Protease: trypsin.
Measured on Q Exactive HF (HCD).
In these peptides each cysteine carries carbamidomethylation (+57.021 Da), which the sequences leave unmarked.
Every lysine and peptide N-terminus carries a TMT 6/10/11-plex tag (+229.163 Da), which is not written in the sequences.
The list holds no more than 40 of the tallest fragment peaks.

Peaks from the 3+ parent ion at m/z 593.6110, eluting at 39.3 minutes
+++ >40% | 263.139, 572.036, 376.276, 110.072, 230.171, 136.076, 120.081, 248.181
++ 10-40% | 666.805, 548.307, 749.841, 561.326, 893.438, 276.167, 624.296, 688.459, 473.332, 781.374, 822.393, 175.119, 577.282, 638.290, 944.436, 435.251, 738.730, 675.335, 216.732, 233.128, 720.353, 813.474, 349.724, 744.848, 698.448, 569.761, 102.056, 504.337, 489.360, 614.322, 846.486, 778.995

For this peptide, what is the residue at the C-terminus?
F, that is, phenylalanine.

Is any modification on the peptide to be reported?
No, nothing to report.

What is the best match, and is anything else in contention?
ESMFGYHGHGPSPF [near certain]

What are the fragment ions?
y2+ at 263.14; b3+ at 577.28; b5+ at 781.37; b6+ at 944.44; b8++ at 569.76; b9++ at 638.29; b10++ at 666.81; b12-H2O++ at 749.84; immonium E at 102.06; immonium H at 110.07; immonium F at 120.08; immonium Y at 136.08; cleaved tag at 230.17

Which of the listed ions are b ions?
b3, b5, b6, b8, b9 and b10.

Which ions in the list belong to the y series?
y2.

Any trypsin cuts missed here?
None present.

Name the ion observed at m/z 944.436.
That peak, m/z 944.436, is b6+: the first 6 residues (ESMFGY), charge 1+.